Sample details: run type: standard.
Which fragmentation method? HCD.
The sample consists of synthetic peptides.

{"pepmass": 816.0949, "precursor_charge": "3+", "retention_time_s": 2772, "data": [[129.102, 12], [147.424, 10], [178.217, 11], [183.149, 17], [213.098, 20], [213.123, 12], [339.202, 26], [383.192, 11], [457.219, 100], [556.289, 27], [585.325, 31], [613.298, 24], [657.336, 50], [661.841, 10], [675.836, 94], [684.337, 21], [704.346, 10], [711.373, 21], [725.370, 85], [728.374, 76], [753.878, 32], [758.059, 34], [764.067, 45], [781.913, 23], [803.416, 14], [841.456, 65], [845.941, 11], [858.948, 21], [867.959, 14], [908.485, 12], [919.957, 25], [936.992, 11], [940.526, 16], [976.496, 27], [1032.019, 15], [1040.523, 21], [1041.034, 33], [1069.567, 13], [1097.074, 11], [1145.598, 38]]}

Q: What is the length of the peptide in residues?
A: 24 residues.

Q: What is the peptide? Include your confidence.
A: GVPLQLTAAHSSSQEVLATVPFHG
P(correct): 0.99
Next best: none

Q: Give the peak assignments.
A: 129.10 [a2], 213.10 [y2], 339.20 [int PLQ], 457.22 [y4], 556.29 [y5], 657.34 [y6], 728.37 [y7], 753.88 [b15^2], 764.07 [y22^3], 803.42 [b16^2], 841.46 [y8], 919.96 [y18^2], 936.99 [b19-H2O^2], 940.53 [y9], 976.50 [y19^2], 1032.02 [y20-NH3^2], 1040.52 [y20^2], 1041.03 [y20^2 M+1], 1069.57 [y10], 1097.07 [y21^2], 1145.60 [y22^2]